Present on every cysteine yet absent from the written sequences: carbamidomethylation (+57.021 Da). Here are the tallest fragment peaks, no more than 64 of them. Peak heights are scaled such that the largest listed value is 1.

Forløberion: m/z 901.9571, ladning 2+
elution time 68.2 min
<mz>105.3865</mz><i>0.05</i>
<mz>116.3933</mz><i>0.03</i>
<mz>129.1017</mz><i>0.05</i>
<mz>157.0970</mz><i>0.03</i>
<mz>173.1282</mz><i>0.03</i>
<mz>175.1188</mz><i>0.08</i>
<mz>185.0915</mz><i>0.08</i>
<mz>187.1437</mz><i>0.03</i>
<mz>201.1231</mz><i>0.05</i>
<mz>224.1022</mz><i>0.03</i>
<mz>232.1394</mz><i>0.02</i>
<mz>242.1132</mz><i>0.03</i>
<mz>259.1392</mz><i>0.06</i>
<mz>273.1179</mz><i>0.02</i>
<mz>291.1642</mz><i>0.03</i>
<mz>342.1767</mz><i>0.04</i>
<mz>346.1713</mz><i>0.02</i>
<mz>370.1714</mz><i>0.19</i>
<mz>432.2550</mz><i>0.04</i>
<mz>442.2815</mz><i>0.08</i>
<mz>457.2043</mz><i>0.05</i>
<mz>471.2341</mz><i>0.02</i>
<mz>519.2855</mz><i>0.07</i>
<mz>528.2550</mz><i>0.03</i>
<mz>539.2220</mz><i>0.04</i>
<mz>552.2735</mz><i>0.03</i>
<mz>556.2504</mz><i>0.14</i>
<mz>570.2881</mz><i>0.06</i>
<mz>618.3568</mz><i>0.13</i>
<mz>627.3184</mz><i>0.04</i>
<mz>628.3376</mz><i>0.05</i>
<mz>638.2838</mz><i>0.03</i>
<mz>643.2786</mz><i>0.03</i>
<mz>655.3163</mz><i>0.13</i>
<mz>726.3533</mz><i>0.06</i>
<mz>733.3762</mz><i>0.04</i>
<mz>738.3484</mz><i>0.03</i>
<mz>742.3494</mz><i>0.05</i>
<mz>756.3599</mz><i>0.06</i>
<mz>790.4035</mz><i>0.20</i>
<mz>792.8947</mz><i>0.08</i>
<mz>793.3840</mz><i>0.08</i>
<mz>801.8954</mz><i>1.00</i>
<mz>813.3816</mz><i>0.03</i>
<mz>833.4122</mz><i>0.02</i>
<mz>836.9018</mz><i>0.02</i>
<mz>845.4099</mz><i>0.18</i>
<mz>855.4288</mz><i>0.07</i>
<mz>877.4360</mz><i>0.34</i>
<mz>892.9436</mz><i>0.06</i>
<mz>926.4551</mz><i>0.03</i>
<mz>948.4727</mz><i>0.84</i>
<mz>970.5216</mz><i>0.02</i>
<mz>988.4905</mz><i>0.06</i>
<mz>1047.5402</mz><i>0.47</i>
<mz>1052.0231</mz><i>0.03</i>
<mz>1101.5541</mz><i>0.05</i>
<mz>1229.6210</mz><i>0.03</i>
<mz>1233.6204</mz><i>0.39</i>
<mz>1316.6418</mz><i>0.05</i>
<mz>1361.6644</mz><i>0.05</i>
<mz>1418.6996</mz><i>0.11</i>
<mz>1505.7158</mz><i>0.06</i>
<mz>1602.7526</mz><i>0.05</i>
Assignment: ISPSGQWVASGDVSGTVR, 99%
Chemical formula: C77H123N23O27
Calculated monoisotopic mass: 1801.8959 Da
Intensity explained: 82%
Bond coverage: 15 of 17
Protein match: Anaphase-promoting complex subunit 4 WD40 domain-containing protein (AXG93_4448s1090, A0A176VCS9)
Organism: Marchantia polymorpha
Observed mass: 1801.900 Da
Order not fixed by the main ion series: G15-V17
Annotation: 157.0970 is int. SP-CO; 173.1282 is a2; 175.1188 is y1; 185.0915 is int. SP; 201.1231 is b2; 224.1022 is int. PSG-H2O; 242.1132 is int. PSG; 273.1179 is int. SGQ; 370.1714 is int. PSGQ; 432.2550 is y4; 471.2341 is int. GQWV; 519.2855 is y5; 552.2735 is b6-H2O; 556.2504 is int. PSGQW; 570.2881 is b6; 618.3568 is y6; 655.3163 is int. PSGQWV; 733.3762 is y7; 738.3484 is b7-H2O; 756.3599 is b7; 790.4035 is y8; 792.8947 is y16-H2O^2; 793.3840 is y16-NH3^2; 801.8954 is y16^2; 836.9018 is y17-NH3^2; 845.4099 is y17^2; 855.4288 is b8; 877.4360 is y9; 892.9436 is precursor-H2O^2; 948.4727 is y10; 1047.5402 is y11; 1233.6204 is y12; 1361.6644 is y13; 1418.6996 is y14; 1505.7158 is y15

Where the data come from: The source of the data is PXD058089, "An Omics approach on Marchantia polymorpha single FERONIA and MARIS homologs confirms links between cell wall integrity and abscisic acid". Sample from Marchantia polymorpha. Sample details: run type: fraction series; material: thallus with rhizoids; pooled conditions: Tak-1, Tak-2, Mpfer-1, Mpmri-1; extract: strong cation exchange fractionation; fraction: SCX fraction 7. For digestion, trypsin was used. The spectra come from Q Exactive Plus, and fragmentation was by HCD.